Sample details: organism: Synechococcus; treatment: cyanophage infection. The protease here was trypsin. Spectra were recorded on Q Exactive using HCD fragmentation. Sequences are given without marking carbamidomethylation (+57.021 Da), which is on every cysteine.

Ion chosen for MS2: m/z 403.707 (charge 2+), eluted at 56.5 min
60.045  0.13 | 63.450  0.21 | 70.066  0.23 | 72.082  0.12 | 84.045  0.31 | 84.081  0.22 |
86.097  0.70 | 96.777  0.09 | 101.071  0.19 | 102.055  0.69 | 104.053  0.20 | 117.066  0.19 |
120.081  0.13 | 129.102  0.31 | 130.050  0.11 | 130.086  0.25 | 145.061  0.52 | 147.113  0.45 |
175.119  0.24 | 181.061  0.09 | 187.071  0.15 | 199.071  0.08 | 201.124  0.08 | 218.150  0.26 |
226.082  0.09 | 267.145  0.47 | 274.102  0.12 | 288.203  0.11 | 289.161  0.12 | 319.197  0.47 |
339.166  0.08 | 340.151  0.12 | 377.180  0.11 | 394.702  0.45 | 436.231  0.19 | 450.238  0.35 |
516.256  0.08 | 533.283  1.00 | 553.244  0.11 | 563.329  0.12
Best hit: QDLMTAK, 99%
Modified residues: none | Theoretical neutral mass: 805.4004 Da | Intensity explained: 46% | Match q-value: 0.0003 | Precursor neutral mass: 805.399 Da | Order not fixed by the main ion series: Q1-L3
Marked peaks:
147.113: y1 +K
218.150: y2 +A
319.197: y3 +T
450.238: y4 +M
129.102: y1-H2O
130.086: y1-NH3
201.124: y2-NH3
226.082: b2-H2O
339.166: b3-H2O
340.151: b3-NH3
101.071: a1
394.702: prec-H2O 2+
84.045: Imm-Q-NH3
84.081: Imm-K-NH3
86.097: Imm-L/I
104.053: Imm-M